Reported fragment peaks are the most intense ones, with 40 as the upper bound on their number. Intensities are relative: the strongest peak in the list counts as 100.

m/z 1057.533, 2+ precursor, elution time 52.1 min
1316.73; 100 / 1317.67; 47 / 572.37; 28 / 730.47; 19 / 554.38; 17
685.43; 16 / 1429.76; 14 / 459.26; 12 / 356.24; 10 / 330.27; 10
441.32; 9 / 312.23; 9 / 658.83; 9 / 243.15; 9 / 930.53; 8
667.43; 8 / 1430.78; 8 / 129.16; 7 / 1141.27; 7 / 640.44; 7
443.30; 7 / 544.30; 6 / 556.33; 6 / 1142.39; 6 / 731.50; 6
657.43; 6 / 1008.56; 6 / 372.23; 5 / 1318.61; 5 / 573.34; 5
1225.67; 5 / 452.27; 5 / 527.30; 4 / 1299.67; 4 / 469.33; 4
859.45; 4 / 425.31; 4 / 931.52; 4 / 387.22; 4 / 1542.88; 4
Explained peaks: y6 = 730.47, y7 = 859.45, y8 = 930.53, y11 = 1316.73, y11²⁺ = 658.83, y12 = 1429.76, y13 = 1542.88, b3 = 330.27, b4 = 443.30, b5 = 572.37, b6 = 685.43, y11-NH3 = 1299.67, b3-H2O = 312.23, b4-H2O = 425.31, b5-H2O = 554.38, b6-H2O = 667.43, a5 = 544.30, a6 = 657.43, b5 iso1 = 573.34, y6 iso1 = 731.50, y8 iso1 = 931.52, y11 iso1 = 1317.67, y12 iso1 = 1430.78
Match: LSELEIIPC(+57.02)EAEPC(+57.02)GLKR (90%)
Modified residues: carbamidomethylation on C9 and carbamidomethylation on C14; Molecular formula: C90H152N24O30S2; Calculated mass: 2113.0548 Da; Bonds covered: 8 of 17; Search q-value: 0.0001; Residues whose order the peaks leave open: L1-E3, P8-E10, P13-R18

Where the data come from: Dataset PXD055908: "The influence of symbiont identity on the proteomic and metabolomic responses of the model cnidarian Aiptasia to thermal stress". Source organism: Exaiptasia diaphana. Sample details: material: host tissue fraction (symbionts removed). Enzyme used for proteolysis: trypsin. The mass spectrometer used was Orbitrap Fusion Lumos, with HCD as the fragmentation method. Fragment masses are of low resolution, good to about 0.5 m/z.